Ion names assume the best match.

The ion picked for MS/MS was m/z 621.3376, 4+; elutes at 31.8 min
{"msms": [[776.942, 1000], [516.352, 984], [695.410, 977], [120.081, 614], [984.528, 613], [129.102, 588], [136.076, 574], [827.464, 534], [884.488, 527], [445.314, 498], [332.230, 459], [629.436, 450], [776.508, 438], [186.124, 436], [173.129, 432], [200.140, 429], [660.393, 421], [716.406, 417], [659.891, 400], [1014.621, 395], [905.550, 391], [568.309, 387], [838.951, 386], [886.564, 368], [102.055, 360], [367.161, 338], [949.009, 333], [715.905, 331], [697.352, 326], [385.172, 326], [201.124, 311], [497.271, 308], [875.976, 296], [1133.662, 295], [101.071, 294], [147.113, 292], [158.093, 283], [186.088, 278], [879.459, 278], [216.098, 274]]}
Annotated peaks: 147.113 -> y1, 332.230 -> y3, 445.314 -> y4, 516.352 -> y5, 629.436 -> y6, 776.508 -> y7, 905.550 -> y8, 1133.662 -> y10, 659.891 -> y12(2+), 695.410 -> y13(2+), 776.942 -> y14(2+), 827.464 -> y15(2+), 884.488 -> y16(2+), 949.009 -> y17(2+), 984.528 -> y18(2+), 216.098 -> b2, 129.102 -> y1-H2O, 875.976 -> y16-NH3(2+), 385.172 -> b4-NH3, 497.271 -> b5-H2O, 568.309 -> b6-H2O, 697.352 -> b7-H2O, 101.071 -> a1, 173.129 -> SL-CO internal, 186.124 -> GK internal, 201.124 -> SL internal, 102.055 -> imm. E, 120.081 -> imm. F, 136.076 -> imm. Y, 660.393 -> y12(2+) iso1
Best match: QSVSLAENTYAGKEVEFLAIGKK, firm
Theoretical neutral mass: 2481.3115 Da; From protein: ATP synthase gamma chain (atpG, F0RHV6); Stretches of unproven order: Q1-S2, V3-L5, G12-K13, E14-V15, G21-K22

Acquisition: The study's record names Cellulophaga lytica and Pseudosulfitobacter pseudonitzschiae. The sample: material: cells from agar colonies; medium: RMAR agar (1.2% agar). Digestion enzyme: trypsin. The peptide ions were fragmented by HCD; the mass spectrometer was Orbitrap Exploris 480.